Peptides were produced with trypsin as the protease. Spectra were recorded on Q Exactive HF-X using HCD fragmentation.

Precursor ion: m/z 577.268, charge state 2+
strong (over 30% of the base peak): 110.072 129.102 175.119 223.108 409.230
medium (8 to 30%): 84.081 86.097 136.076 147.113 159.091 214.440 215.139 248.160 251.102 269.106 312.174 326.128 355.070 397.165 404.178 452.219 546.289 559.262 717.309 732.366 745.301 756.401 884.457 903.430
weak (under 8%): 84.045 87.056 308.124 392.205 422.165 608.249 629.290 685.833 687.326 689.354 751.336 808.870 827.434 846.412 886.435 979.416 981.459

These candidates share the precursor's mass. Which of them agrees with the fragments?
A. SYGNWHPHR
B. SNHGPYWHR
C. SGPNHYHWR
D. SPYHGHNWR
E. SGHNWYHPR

A

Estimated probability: 99%
Annotated peaks: 87.056 = immonium N | 110.072 = immonium H | 136.076 = immonium Y | 159.091 = immonium W | 175.119 = y1 | 223.108 = a2 | 251.102 = b2 | 308.124 = b3 | 312.174 = y2 | 392.205 = y3-NH3 | 409.230 = y3 | 422.165 = b4 | 452.219 = y7++ | 546.289 = y4 | 608.249 = b5 | 717.309 = a6 | 732.366 = y5 | 745.301 = b6 | 846.412 = y6 | 903.430 = y7 | 979.416 = b8